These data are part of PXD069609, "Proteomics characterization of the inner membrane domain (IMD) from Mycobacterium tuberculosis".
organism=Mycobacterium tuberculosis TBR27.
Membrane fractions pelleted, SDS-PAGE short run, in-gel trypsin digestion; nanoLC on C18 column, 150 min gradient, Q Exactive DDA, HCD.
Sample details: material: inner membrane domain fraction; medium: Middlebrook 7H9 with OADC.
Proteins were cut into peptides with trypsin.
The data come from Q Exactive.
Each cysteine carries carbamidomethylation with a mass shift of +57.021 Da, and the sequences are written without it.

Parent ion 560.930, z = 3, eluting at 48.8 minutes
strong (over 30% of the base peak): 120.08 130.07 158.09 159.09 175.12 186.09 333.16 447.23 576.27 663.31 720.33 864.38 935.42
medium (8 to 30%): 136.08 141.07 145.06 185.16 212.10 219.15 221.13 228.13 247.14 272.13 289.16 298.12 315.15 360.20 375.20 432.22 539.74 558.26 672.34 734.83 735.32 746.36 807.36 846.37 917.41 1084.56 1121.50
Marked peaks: 120.08 = imm. F | 145.06 = int. GS | 158.09 = a2 | 159.09 = imm. W | 175.12 = y1 | 186.09 = b2 | 219.15 = int. FV-CO | 228.13 = int. VQ | 247.14 = int. FV | 272.13 = y2-NH3 | 289.16 = y2 | 315.15 = b3-H2O | 333.16 = b3 | 360.20 = y3 | 375.20 = int. FVQ | 432.22 = b4 | 447.23 = y4 | 558.26 = y5-H2O | 576.27 = y5 | 663.31 = y6 | 720.33 = y7 | 746.36 = b6 | 807.36 = y8 | 846.37 = y9-H2O | 864.38 = y9 | 917.41 = y10-H2O | 935.42 = y10 | 1121.50 = y11
Best match: NAFVQWAGSGSESANR, probability 0.99
Modified residues: none | Calculated mass: 1679.7652 Da | Backbone bonds with an ion: 14 of 15 | Source protein: Ribosomal RNA small subunit methyltransferase A (ksgA, P9WH07) | Protein positions: 250-265 | Order not shown by the fragments: N1-A2